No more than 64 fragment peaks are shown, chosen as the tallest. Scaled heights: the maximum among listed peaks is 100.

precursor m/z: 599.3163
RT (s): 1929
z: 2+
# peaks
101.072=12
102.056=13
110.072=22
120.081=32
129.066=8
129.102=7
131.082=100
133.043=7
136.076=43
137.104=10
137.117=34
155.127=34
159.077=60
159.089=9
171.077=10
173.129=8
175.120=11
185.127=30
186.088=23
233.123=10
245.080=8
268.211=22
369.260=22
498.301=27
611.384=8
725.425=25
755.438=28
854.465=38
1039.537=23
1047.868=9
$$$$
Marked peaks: y(1) (155.127), y(2) (268.211), y(3) (369.260), y(4) (498.301), y(5) (611.384), y(6) (725.425), y(7) (854.465), y(9) (1039.537), b(2) (159.077), y(1)-H2O (137.117), a(2) (131.082), int. AG (129.066), int. GQ (186.088), imm. Q (101.072), imm. E (102.056)
Match: SAGQENLETLK[Label:13C(6)15N(2)]
Conf.: 99%
Molecular formula: C43[13C]6H84N12[15N]2O20
Cleavages seen: 8 of 10
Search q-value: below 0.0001

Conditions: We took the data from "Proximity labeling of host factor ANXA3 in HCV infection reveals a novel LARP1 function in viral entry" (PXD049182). Experimental condition: organism: Homo sapiens; hepatitis C virus; strain: Huh7.5; material: cell lysate streptavidin pull-down; extract: biotinylated proteins, streptavidin enrichment, in-gel trypsin digest. Cleavage enzyme: trypsin. Spectra were acquired by HCD fragmentation; the instrument was Q Exactive.